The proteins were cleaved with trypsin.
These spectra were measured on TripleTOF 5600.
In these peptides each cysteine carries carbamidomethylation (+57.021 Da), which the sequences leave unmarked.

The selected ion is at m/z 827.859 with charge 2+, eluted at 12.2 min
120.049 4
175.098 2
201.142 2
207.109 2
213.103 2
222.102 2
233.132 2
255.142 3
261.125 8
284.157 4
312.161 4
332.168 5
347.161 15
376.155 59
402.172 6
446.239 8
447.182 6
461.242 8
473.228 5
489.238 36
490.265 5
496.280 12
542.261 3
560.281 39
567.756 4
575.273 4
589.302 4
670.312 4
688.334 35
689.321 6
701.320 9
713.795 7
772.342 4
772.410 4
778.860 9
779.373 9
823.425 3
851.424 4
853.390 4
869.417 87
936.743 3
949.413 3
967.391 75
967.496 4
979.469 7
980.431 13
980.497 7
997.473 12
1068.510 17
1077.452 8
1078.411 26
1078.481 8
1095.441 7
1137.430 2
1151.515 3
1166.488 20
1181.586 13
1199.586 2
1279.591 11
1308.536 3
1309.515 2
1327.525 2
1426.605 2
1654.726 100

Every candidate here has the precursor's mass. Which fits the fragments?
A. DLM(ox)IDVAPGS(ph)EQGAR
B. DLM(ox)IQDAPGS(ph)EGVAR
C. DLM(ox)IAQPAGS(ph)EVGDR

Answer: C
Matching the b and y ions to the spectrum gives 8 for A, 6 for B and 14 for C.

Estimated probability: 99%
Fragment assignments:
- 347.161: y(3)
- 446.239: y(4)
- 575.273: y(5)
- 967.391: y(9)
- 1095.441: y(10)
- 1166.488: y(11)
- 1279.591: y(12)
- 1426.605: y(13)
- 713.795: y(13)++
- 376.155: b(3)
- 489.238: b(4)
- 560.281: b(5)
- 688.334: b(6)
- 1308.536: b(12)
- 701.320: y(7)-H3PO4
- 869.417: y(9)-H3PO4
- 997.473: y(10)-H3PO4
- 1077.452: y(10)-H2O
- 1078.411: y(10)-NH3
- 1068.510: y(11)-H3PO4
- 1181.586: y(12)-H3PO4
- 496.280: b(5)-CH4SO
- 542.261: b(5)-H2O
- 670.312: b(6)-H2O
- 461.242: a(4)
- 778.860: precursor-H3PO4++
- 1654.726: precursor
- 233.132: internal LM(ox)-CO
- 261.125: internal LM(ox)